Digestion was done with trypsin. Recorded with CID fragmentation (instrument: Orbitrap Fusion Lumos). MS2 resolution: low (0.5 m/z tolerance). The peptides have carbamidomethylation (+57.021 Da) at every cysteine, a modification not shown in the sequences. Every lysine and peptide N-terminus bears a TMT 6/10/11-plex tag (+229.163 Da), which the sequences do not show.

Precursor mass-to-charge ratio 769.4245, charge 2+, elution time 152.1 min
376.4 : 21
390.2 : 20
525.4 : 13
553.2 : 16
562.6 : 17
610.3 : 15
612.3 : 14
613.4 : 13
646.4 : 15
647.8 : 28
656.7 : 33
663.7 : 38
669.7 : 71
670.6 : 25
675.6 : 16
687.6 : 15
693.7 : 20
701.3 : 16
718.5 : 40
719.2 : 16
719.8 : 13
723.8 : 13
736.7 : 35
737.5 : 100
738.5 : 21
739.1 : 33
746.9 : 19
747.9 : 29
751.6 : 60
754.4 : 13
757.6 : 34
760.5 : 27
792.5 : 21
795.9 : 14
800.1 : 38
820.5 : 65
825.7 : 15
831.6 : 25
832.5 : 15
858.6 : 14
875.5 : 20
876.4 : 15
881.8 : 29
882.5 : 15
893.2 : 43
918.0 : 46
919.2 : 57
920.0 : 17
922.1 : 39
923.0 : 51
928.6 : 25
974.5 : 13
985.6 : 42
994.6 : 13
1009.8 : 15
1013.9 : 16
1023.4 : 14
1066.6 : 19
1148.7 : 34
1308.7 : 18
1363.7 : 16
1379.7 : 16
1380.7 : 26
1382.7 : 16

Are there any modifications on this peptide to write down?
None to report.

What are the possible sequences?
CYGPIPYGLIR
ID confidence: 99%

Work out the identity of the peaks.
390.2 = b1, 525.4 = a2, 553.2 = b2, 610.3 = b3, 718.5 = y6, 760.5 = prec-H2O^2+, 792.5 = a5, 820.5 = b5, 831.6 = y7, 832.5 = y7 M+1, 928.6 = y8, 985.6 = y9, 1148.7 = y10, 1363.7 = b10